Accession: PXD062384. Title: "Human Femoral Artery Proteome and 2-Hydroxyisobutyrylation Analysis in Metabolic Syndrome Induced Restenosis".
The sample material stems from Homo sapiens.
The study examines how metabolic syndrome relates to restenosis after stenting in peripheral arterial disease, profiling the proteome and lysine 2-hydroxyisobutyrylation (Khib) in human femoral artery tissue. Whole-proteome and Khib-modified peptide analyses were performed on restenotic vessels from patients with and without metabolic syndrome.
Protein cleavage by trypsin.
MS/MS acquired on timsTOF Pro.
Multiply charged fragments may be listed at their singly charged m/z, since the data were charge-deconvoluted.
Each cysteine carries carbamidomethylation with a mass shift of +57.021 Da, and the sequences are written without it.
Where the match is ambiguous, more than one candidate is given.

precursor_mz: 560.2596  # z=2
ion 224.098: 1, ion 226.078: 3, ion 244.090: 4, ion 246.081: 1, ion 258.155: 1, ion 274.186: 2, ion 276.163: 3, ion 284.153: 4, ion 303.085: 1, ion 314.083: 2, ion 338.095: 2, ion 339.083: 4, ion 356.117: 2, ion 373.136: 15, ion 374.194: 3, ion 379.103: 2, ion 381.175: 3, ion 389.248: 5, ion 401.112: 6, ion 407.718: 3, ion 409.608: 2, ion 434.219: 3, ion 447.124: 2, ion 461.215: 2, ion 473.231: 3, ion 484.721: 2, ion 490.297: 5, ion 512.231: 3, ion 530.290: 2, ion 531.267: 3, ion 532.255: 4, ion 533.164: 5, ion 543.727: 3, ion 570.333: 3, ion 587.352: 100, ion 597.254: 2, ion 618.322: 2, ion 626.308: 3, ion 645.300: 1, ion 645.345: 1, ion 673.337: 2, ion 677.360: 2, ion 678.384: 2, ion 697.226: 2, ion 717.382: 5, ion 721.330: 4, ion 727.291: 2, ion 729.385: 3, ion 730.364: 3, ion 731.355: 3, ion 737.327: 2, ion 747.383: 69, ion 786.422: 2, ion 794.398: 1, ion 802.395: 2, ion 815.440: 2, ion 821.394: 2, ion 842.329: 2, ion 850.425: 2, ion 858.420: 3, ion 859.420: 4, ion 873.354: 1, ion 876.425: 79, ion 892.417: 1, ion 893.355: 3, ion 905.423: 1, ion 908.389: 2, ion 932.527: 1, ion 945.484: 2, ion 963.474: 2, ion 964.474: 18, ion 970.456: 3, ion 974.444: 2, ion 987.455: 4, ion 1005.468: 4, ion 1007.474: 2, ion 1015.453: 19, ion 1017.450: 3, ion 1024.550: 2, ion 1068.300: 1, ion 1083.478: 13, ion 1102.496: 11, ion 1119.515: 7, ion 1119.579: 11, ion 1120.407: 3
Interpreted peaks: 226.078 is b2-H2O; 244.090 is b2; 258.155 is y2-H2O; 276.163 is y2; 373.136 is b3; 374.194 is y6^2+; 389.248 is y3; 490.297 is y4; 533.164 is b4; 570.333 is y5-NH3; 587.352 is y5; 730.364 is y6-NH3; 747.383 is y6; 858.420 is y7-H2O; 876.425 is y7; 987.455 is y8-H2O; 1005.468 is y8; 1119.515 is prec
Sequences that fit: {"NEECPTITR": "firm, 99%"}
Mods: only the fixed ones; Elemental formula: C44H74N14O18S; Monoisotopic mass: 1118.5026 Da; Precursor mass error: +1.8 ppm; Intensity explained: 59%; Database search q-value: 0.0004; From protein: Adipocyte enhancer-binding protein 1 (AEBP1, Q8IUX7); Residues: 578-586; Termini: one end was not made by the enzyme; Order taken from the database: T8-R9